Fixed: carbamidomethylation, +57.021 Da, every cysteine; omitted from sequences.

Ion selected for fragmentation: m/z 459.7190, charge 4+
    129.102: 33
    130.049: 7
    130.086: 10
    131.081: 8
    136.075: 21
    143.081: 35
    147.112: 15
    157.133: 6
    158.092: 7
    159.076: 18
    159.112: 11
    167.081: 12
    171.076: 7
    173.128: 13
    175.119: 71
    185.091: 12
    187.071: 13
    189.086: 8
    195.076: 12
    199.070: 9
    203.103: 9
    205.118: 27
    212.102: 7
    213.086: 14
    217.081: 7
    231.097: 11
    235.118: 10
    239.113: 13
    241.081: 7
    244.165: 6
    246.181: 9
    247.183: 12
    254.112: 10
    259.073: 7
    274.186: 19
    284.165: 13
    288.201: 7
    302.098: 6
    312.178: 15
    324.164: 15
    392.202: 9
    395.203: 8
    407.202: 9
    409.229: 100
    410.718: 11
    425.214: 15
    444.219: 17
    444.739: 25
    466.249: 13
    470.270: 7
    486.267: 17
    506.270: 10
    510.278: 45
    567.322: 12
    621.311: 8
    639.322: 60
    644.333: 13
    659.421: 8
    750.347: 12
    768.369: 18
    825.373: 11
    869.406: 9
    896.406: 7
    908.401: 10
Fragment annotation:
int AS-CO: 131.081
b2: 143.081
y1-NH3: 158.092
int AS: 159.076
y1: 175.119
int GE: 187.071
int DT-CO: 189.086
int DT-H2O: 199.070
int TE-CO: 203.103
y3++: 205.118
b3-H2O: 212.102
int TE-H2O: 213.086
int DT: 217.081
int TE: 231.097
int PH: 235.118
int HT: 239.113
int GED: 302.098
y2: 312.178
int SVH: 324.164
y3-NH3: 392.202
int ASVH: 395.203
y3: 409.229
int SVHT: 425.214
y4: 510.278
y5-H2O: 621.311
y5: 639.322
y6-H2O: 750.347
y6: 768.369
y7: 869.406
Peptide: AASVHTVGEDTEETPHR
Assignment confidence: 99%
Calculated mass: 1834.8446 Da
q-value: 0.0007
Residues whose order the peaks leave open: S3-D10

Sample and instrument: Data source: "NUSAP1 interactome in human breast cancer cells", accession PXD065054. Sample origin: Homo sapiens. Experimental condition: strain: MDA-MB-231; material: cell lysate; genotype: stable Flag-NUSAP1 expression; health: triple-negative breast cancer; treatment: MG132; dose: 10 µM; time: 6 h; extract: anti-Flag immunoprecipitation. The protease used was trypsin. MS/MS on Q Exactive HF, fragmentation by HCD.